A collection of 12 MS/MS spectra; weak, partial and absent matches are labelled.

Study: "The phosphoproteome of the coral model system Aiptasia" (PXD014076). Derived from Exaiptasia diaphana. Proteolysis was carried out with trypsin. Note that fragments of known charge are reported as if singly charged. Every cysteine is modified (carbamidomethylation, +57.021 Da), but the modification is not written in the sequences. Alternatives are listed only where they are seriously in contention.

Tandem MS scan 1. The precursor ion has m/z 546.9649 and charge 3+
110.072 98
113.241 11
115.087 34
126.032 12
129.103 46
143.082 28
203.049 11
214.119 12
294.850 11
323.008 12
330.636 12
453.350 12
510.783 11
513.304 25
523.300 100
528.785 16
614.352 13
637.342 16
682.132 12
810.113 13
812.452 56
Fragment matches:
m/z 115.087: a2
m/z 129.103: y1-H2O
m/z 143.082: b2
m/z 214.119: b3
m/z 513.304: y5
m/z 614.352: y6
m/z 812.452: y8
Putative peptide: AAAAQASQKPTTPPATK [0.90]
Mods: none; Formula: C70H119N21O24; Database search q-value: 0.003; Species: Exaiptasia diaphana; Observed mass: 1637.873 Da

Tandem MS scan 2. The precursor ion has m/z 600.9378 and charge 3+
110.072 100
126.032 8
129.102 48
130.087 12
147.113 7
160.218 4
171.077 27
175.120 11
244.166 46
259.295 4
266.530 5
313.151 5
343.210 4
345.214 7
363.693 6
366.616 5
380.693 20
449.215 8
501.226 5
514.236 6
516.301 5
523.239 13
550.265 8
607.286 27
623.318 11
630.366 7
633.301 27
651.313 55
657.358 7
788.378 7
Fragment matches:
m/z 110.072: immonium H
m/z 129.102: y1-H2O
m/z 130.087: y1-NH3
m/z 147.113: y1
m/z 244.166: y2
m/z 313.151: PSQ internal
m/z 345.214: y3
m/z 363.693: y7-H3PO4^2+
m/z 449.215: b3
m/z 523.239: b9-H3PO4^2+
m/z 550.265: b4
m/z 623.318: a5
m/z 633.301: b5-H2O
m/z 651.313: b5
m/z 657.358: y6
m/z 788.378: b6
Putative peptide: RYETTHSTS[Phospho]PSQTPK at M+1 [0.75]; else RYETTHS[Phospho]TSPSQTPK at M+1 [0.15]; else RYETTHST[Phospho]SPSQTPK at M+1 [0.05]
The site of the modification is ambiguous.
Species: Exaiptasia diaphana; Observed mass: 1799.792 Da (M+1 peak)

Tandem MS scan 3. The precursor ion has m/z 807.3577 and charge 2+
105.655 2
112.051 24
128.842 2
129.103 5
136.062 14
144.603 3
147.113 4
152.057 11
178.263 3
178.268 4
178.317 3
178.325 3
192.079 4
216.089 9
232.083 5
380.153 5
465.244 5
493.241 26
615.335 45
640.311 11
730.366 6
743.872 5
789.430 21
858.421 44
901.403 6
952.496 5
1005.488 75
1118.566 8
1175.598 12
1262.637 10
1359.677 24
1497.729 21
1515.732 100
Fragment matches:
m/z 129.103: y1-H2O
m/z 147.113: y1
m/z 615.335: y5
m/z 730.366: y6
m/z 858.421: y8
m/z 901.403: b10-H3PO4
m/z 1005.488: y9
m/z 1118.566: y10
m/z 1175.598: y11
m/z 1262.637: y12
m/z 1359.677: y13
Putative peptide: SS[Phospho]PSGLFGADPEEIK [0.55]; else S[Phospho]SPSGLFGADPEEIK [0.40]
The site of the modification is ambiguous.
Observed mass: 1612.701 Da

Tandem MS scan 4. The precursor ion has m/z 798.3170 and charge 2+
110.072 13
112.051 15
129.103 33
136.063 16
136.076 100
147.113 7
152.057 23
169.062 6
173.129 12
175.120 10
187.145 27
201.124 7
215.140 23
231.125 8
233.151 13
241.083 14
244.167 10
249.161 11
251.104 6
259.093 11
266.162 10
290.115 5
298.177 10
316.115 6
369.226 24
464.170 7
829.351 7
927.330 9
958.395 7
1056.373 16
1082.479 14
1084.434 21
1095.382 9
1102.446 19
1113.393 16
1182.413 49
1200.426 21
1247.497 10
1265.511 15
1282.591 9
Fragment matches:
m/z 110.072: immonium H
m/z 136.076: immonium Y
m/z 215.140: y2-H2O
m/z 233.151: y2
m/z 241.083: EE-H2O internal
m/z 251.104: SY internal
m/z 259.093: EE internal
m/z 266.162: b2
m/z 316.115: EEG internal
m/z 464.170: b7^2+
m/z 829.351: b7-H3PO4
m/z 927.330: b7
m/z 958.395: b8-H3PO4
m/z 1056.373: b8
m/z 1095.382: b9-H2O
m/z 1102.446: b10-H3PO4
m/z 1113.393: b9
m/z 1182.413: b10-H2O
m/z 1200.426: b10
m/z 1265.511: b11-H3PO4
Putative peptide: KHSDS[Phospho]YEEGSYLT [0.55]; else KHS[Phospho]DSYEEGSYLT [0.45]
The site of the modification is ambiguous.
Species: Exaiptasia diaphana; Observed mass: 1594.619 Da

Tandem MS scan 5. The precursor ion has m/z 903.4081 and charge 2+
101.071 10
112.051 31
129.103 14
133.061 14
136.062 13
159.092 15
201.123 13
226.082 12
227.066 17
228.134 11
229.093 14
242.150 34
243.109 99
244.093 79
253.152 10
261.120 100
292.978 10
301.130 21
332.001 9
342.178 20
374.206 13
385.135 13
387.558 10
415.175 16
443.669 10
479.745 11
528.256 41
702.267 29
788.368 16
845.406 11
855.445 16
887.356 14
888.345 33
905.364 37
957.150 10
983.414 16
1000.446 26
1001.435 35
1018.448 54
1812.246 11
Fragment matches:
m/z 101.071: immonium Q
m/z 133.061: y1
m/z 159.092: immonium W
m/z 228.134: NI internal
m/z 229.093: NN internal
m/z 242.150: IQ internal
m/z 243.109: y2-H2O
m/z 244.093: y2-NH3
m/z 261.120: y2
m/z 301.130: WN internal
m/z 342.178: NNI internal
m/z 374.206: y3
m/z 385.135: GPDD internal
m/z 415.175: WNN internal
m/z 528.256: IWNN internal
m/z 702.267: b7-H2O
m/z 788.368: y6
m/z 887.356: b9-H2O
m/z 888.345: b9-NH3
m/z 905.364: b9
m/z 1000.446: b10-H2O
m/z 1018.448: b10
Putative peptide: ATGPDDYNAIWNNIQN [0.90]
Mods: none; Formula: C78H112N22O28; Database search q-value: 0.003; Species: Exaiptasia diaphana; Observed mass: 1804.802 Da

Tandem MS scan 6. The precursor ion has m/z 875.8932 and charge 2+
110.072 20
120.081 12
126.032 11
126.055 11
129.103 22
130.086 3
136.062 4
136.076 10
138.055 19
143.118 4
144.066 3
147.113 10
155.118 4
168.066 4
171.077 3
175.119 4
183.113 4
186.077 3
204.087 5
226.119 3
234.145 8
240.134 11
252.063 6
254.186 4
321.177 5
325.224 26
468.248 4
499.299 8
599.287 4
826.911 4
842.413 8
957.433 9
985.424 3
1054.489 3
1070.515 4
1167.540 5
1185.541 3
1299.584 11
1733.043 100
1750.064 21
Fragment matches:
m/z 120.081: immonium F
m/z 129.103: y1-H2O
m/z 130.086: y1-NH3
m/z 143.118: a2
m/z 147.113: y1
m/z 234.145: y2
m/z 240.134: b3-H3PO4
m/z 321.177: y3
m/z 468.248: y4
m/z 599.287: y5
m/z 842.413: y7
m/z 957.433: y8
m/z 1070.515: y9
m/z 1167.540: y10-H2O
m/z 1185.541: y10
m/z 1299.584: y11
Putative peptide: AVS[Phospho]LNDLDDKMFSSK at M+1 [0.99]
Mods: phosphorylation on S3; Formula: C71H117N18O29PS; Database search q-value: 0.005; Observed mass: 1749.772 Da (M+1 peak)

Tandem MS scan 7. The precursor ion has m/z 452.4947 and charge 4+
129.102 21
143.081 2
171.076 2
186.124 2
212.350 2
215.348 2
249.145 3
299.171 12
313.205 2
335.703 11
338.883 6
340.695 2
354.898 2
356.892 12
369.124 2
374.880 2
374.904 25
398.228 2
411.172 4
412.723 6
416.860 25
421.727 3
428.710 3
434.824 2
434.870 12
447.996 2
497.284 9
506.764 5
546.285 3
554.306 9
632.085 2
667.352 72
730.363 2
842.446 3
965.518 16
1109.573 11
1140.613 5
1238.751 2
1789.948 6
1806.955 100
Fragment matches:
m/z 249.145: y5^2+
m/z 299.171: GKP[Oxidation] internal
m/z 340.695: b7-H2O^2+
m/z 398.228: y8^2+
m/z 412.723: b9-H2O^2+
m/z 421.727: b9^2+
m/z 447.996: precursor-H2O^4+
m/z 497.284: y5
m/z 506.764: b11^2+
m/z 546.285: y12-H2O^2+
m/z 554.306: y6
m/z 667.352: y7
m/z 842.446: b9
m/z 965.518: y10
m/z 1109.573: y12
m/z 1140.613: b12
m/z 1806.955: precursor
Putative peptide: RGKP[Oxidation]GSVGSP[Oxidation]GKP[Oxidation]GPAGPR [0.35]
Observed mass: 1805.950 Da

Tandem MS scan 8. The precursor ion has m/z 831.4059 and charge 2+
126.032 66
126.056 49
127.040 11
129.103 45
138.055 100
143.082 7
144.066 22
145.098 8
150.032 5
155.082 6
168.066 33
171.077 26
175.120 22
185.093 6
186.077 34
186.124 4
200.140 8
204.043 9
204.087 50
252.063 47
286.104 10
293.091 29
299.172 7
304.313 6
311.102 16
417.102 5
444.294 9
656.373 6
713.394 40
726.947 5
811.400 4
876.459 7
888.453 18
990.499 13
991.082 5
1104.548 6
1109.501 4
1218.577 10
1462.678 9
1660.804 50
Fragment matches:
m/z 175.120: y1
m/z 200.140: b2
m/z 444.294: y4
m/z 656.373: y6
m/z 713.394: y7
m/z 876.459: y8
m/z 990.499: y9
m/z 1104.548: y10
m/z 1218.577: y11
m/z 1660.804: precursor
Putative peptide: AKDQNNNYGPDAVVR at M+1 [0.85]
Mods: none; Formula: C69H109N23O25; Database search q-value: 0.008; Species: Exaiptasia diaphana; Observed mass: 1660.797 Da (M+1 peak)

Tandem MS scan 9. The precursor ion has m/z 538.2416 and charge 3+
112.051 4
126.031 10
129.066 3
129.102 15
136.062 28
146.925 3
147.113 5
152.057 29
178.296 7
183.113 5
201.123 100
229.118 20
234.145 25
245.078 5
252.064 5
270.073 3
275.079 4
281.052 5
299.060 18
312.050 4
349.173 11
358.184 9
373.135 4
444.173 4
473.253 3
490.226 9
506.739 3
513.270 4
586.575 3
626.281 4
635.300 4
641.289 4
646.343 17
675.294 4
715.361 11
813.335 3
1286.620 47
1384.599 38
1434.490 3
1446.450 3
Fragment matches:
m/z 129.102: y1-H2O
m/z 147.113: y1
m/z 201.123: a2
m/z 229.118: b2
m/z 234.145: y2
m/z 245.078: DE internal
m/z 349.173: y3
m/z 358.184: y7-H3PO4^2+
m/z 373.135: DEQ internal
m/z 444.173: DEQA internal
m/z 506.739: y9^2+
m/z 626.281: y11-H2O^2+
m/z 635.300: y11^2+
m/z 646.343: y6
m/z 715.361: y7-H3PO4
m/z 813.335: y7
m/z 1286.620: y12-H3PO4
m/z 1384.599: y12
Putative peptide: DLDEQAKS[Phospho]PSIDSK [0.99]
Mods: phosphorylation on S8; Formula: C63H106N17O30P; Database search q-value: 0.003; Species: Exaiptasia diaphana; Observed mass: 1611.703 Da

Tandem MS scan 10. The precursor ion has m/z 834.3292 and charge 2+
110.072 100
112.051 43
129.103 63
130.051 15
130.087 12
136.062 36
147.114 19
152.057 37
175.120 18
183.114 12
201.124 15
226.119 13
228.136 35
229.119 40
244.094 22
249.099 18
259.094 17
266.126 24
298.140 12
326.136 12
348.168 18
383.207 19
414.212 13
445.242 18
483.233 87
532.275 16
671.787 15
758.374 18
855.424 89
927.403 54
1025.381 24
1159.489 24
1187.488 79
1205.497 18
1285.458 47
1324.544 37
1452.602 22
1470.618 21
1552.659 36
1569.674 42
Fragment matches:
m/z 110.072: immonium H
m/z 228.136: y2-H2O
m/z 229.119: y2-NH3
m/z 266.126: HQ internal
m/z 383.207: y3
m/z 414.212: b4
m/z 483.233: b5-H3PO4
m/z 927.403: b9-H3PO4
m/z 1025.381: b9
m/z 1187.488: b11-H3PO4
m/z 1285.458: b11
m/z 1324.544: b12-H3PO4
m/z 1452.602: b13-H3PO4
Putative peptide: AGRES[Phospho]PTMDMEHQV [0.90]
Mods: phosphorylation on S5; Formula: C63H103N20O27PS2; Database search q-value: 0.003; Species: Exaiptasia diaphana; Observed mass: 1666.644 Da

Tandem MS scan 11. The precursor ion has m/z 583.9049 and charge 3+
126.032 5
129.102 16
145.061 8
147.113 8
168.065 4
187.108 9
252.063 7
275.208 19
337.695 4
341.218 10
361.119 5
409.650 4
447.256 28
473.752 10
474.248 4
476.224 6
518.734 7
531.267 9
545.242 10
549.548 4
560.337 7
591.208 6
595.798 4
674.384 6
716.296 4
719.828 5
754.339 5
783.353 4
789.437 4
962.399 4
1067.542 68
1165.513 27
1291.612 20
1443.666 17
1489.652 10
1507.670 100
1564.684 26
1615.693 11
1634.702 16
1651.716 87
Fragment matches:
m/z 129.102: y1-H2O
m/z 145.061: b2
m/z 147.113: y1
m/z 187.108: y3-NH3^2+
m/z 275.208: y2
m/z 337.695: y6^2+
m/z 361.119: b4-H3PO4
m/z 447.256: y4
m/z 473.752: y9^2+
m/z 531.267: y10^2+
m/z 560.337: y5
m/z 591.208: b6-H3PO4
m/z 674.384: y6
m/z 719.828: y13^2+
m/z 754.339: y14-H3PO4^2+
m/z 1291.612: y12
m/z 1507.670: y14-H3PO4
m/z 1564.684: y15-H3PO4
Putative peptide: SGS[Phospho]M[Oxidation]TEN[Deamidated]GTNNIGDKK [0.80]; else SGS[Phospho]M[Oxidation]TENGTN[Deamidated]NIGDKK [0.10]
Species: Exaiptasia diaphana; Observed mass: 1748.693 Da

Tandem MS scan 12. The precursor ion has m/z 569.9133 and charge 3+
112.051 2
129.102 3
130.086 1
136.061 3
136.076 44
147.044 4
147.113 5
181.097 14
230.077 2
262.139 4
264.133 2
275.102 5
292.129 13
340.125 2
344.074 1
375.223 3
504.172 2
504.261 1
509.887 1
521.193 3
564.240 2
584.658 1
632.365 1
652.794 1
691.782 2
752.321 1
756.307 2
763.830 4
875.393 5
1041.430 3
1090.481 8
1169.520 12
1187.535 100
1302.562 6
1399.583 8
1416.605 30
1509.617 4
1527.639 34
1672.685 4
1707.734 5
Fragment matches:
m/z 129.102: y1-H2O
m/z 130.086: y1-NH3
m/z 136.076: immonium Y
m/z 147.113: y1
m/z 230.077: ND internal
m/z 262.139: y2
m/z 264.133: a2
m/z 275.102: b2-NH3
m/z 292.129: b2
m/z 375.223: y3
m/z 504.172: b4-NH3
m/z 504.261: y4
m/z 564.240: precursor-NH3^3+
m/z 632.365: y5
m/z 763.830: y12-H2O^2+
m/z 875.393: y6
m/z 1090.481: y8
m/z 1169.520: y9-H2O
m/z 1187.535: y9
m/z 1302.562: y10
m/z 1399.583: y11-NH3
m/z 1416.605: y11
m/z 1527.639: y12-NH3
m/z 1707.734: precursor
Putative peptide: YQNDPSQY[Phospho]KELDK [0.99]
Mods: phosphorylation on Y8; Formula: C71H107N18O29P; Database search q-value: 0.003; Species: Exaiptasia diaphana; Observed mass: 1706.718 Da